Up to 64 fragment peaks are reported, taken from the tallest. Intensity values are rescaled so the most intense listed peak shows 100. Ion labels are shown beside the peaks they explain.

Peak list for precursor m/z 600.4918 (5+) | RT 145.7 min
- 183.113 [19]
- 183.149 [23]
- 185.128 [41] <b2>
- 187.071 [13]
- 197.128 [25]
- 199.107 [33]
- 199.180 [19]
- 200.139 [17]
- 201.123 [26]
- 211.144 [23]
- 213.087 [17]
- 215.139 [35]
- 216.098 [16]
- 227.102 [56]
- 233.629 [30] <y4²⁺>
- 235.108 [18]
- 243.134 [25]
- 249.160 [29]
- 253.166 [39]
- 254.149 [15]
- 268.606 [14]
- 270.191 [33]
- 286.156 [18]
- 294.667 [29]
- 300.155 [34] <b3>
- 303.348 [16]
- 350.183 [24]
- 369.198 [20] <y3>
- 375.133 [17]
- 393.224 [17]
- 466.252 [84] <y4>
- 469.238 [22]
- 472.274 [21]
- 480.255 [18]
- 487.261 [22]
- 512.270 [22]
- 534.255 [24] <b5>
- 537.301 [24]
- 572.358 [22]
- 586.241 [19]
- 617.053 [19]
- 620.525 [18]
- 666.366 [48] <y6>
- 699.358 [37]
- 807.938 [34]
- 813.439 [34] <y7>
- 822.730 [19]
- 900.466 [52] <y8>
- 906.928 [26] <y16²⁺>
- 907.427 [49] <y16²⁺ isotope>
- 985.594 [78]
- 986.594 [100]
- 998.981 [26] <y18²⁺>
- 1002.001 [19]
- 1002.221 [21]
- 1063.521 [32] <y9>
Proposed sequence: LADAYPELEAITGHSTEHYSFSLPGHR
Reliability: strong, 90%
Also possible: -
Modifications: none; Calculated mass: 2997.4257 Da; Precursor mass error: -1.0 ppm; Explained intensity: 31%; Protein: GTP 3',8-cyclase (moaA, P59038); Position in protein: 219-245; Organism: Chlorobaculum tepidum; Precursor neutral mass: 2997.423 Da

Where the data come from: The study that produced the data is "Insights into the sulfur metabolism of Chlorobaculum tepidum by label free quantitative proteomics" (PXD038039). Organism(s): Chlorobaculum tepidum TLS. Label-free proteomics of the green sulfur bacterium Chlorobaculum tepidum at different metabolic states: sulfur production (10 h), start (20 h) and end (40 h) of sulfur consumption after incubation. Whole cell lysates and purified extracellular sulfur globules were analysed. Recorded for this sample: material: whole cell lysate; time: 20 hours post incubation. Proteins were subjected to digestion with trypsin. The fragmentation method was HCD.